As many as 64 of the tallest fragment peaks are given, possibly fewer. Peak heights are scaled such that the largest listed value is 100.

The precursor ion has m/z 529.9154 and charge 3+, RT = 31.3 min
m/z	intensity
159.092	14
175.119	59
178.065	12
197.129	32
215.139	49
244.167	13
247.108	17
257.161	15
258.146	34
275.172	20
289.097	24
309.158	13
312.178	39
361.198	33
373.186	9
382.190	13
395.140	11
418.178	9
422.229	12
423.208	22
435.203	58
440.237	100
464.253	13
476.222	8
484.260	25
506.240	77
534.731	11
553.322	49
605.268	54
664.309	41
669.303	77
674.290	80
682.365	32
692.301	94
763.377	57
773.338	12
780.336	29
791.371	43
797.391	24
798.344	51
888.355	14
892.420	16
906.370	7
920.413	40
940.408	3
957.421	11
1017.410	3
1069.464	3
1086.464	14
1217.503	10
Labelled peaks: 175.12 y1 +R | 312.18 y2 +H | 440.24 y3 +Q | 553.32 y4 +I | 682.37 y5 +E | 797.39 y6 +D | 957.42 y7 +C(cam) | 1086.46 y8 +E | 1217.50 y9 +M | 906.37 b7 | 422.23 y3-H2O | 423.21 y3-NH3 | 534.73 y8-H2O(2+) | 484.26 b4-H2O | 773.34 b6-H2O | 888.36 b7-H2O | 1017.41 b8-H2O | 215.14 a2
Candidates:
- EIKMEC(cam)DEIQHR 99%
Mods: carbamidomethylation on C6
Chemical formula: C64H106N20O23S2
Theoretical neutral mass: 1586.7181 Da
Mass error: +3.9 ppm
Matched intensity: 33%
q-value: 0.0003
Protein match: Leucine-rich repeat-containing protein DDB_G0290503 isoform X1 (LOC106569441, A0ABM3CUI0)
Protein positions: 2050-2061
Neutral mass: 1586.724 Da
Stretches of unproven order: E1-K3

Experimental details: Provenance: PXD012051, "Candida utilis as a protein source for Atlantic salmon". Organism(s): Salmo salar. The sample: material: blood plasma. The digesting enzyme was trypsin. What were the spectra measured on? Q Exactive.